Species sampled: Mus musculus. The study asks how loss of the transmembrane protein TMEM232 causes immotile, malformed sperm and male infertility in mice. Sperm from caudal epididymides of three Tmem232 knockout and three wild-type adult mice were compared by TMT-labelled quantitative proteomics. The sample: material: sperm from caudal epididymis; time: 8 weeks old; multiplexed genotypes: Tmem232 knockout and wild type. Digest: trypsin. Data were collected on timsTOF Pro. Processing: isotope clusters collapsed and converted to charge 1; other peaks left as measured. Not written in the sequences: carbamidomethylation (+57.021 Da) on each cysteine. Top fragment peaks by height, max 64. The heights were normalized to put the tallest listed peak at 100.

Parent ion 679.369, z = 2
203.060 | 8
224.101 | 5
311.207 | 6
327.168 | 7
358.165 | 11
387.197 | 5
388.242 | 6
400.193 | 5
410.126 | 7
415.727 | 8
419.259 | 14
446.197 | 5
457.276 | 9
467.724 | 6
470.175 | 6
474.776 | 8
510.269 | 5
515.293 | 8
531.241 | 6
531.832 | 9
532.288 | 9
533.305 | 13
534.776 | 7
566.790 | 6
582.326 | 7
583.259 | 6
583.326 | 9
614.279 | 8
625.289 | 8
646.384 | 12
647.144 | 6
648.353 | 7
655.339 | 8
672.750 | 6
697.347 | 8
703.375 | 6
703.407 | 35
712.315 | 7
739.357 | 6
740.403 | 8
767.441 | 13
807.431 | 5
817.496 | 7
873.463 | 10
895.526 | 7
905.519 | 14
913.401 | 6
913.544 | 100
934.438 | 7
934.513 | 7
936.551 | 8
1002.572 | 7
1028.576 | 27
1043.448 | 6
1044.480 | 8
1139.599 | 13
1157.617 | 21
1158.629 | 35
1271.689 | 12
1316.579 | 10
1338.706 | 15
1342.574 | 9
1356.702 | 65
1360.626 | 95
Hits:
#1 SLEDPLGINSGKK (0.99)
Bonds covered: 7 of 12
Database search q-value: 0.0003
Taxon: Mus musculus
Order taken from the database: S1-L2, P5-L6, S10-K13
Fragment ions: {"913.544": "y9", "703.407": "y7", "1028.576": "y10", "1157.617": "y11", "419.259": "y4", "533.305": "y5", "1139.599": "y11-H2O", "646.384": "y6", "457.276": "y9²⁺", "515.293": "y5-H2O", "655.339": "b6", "895.526": "y9-H2O", "582.326": "internal PLGINS", "387.197": "internal NSGK", "807.431": "b8-H2O"}